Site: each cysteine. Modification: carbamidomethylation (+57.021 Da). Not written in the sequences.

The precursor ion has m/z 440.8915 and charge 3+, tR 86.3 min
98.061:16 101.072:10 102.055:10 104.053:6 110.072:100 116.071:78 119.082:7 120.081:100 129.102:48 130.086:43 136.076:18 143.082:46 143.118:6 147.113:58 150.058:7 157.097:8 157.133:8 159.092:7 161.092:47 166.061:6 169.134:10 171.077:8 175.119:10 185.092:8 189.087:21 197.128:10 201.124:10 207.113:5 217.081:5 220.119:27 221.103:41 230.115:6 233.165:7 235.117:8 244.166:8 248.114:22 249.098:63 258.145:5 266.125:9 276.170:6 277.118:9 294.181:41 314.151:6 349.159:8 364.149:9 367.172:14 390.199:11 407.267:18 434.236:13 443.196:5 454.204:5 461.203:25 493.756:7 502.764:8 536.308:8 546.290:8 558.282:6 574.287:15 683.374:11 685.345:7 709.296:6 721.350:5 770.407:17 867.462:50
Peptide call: STQHPSFELFK
Match confidence: secure, 99%
Alternative assignments: none
Modifications: none | Elemental formula: C61H89N15O18 | Calculated mass: 1319.6510 Da | Mass error: +1.3 ppm | Species: Caenorhabditis elegans | Precursor neutral mass: 1319.653 Da | Residues whose order the peaks leave open: S1-T2
Matched peaks:
- immonium Q, 101.07
- immonium E, 102.06
- immonium H, 110.07
- immonium F, 120.08
- y1-H2O, 129.10
- y1-NH3, 130.09
- y1, 147.11
- PS-CO internal, 157.10
- a2, 161.09
- b2-H2O, 171.08
- PS internal, 185.09
- b2, 189.09
- TQ internal, 230.12
- HP internal, 235.12
- QH internal, 266.13
- y2-H2O, 276.17
- FE internal, 277.12
- y2, 294.18
- TQH-H2O internal, 349.16
- SFE internal, 364.15
- TQH internal, 367.17
- FEL internal, 390.20
- y3, 407.27
- y7++, 434.24
- b4, 454.20
- PSFE internal, 461.20
- y8-H2O++, 493.76
- y8++, 502.76
- y4, 536.31
- y9-NH3++, 558.28
- PSFEL internal, 574.29
- y5, 683.37
- y6, 770.41
- y7, 867.46

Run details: Species listed for the study: Caenorhabditis elegans and Homo sapiens. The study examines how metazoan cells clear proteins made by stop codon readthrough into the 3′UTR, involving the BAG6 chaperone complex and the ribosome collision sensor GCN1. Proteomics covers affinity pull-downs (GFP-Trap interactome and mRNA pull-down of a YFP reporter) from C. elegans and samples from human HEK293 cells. Protease: trypsin. Note that the data were acquired on Q Exactive HF with HCD fragmentation.